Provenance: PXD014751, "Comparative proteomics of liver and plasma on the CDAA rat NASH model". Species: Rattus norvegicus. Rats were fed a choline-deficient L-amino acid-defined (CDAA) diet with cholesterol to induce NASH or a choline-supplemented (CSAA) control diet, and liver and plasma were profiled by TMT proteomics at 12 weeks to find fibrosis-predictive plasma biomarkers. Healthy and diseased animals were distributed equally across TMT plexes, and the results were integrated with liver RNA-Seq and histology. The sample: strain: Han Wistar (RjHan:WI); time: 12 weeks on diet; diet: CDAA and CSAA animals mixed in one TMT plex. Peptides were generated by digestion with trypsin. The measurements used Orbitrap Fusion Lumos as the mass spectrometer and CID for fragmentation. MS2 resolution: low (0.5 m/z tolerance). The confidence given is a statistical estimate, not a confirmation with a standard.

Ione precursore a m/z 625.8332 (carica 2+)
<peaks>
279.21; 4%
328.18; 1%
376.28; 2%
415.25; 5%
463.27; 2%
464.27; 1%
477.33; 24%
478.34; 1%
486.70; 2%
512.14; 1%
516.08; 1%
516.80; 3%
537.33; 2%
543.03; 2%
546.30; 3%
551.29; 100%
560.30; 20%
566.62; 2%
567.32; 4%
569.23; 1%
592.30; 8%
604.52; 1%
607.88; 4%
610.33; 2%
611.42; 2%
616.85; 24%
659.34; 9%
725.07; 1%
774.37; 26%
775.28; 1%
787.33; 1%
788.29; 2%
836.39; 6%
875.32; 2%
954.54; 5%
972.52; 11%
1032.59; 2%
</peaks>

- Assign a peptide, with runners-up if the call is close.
  [TMT6plex]-GQPFDPTFL (almost certain)

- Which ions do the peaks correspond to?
  y2 = 279.21, b2 = 415.25, y4 = 477.33, y4 M+1 = 478.34, y5 = 592.30, precursor-H2O++ = 616.85, b4 = 659.34, b5 = 774.37, b5 M+1 = 775.28, y7 = 836.39, b7-H2O = 954.54, b7 = 972.52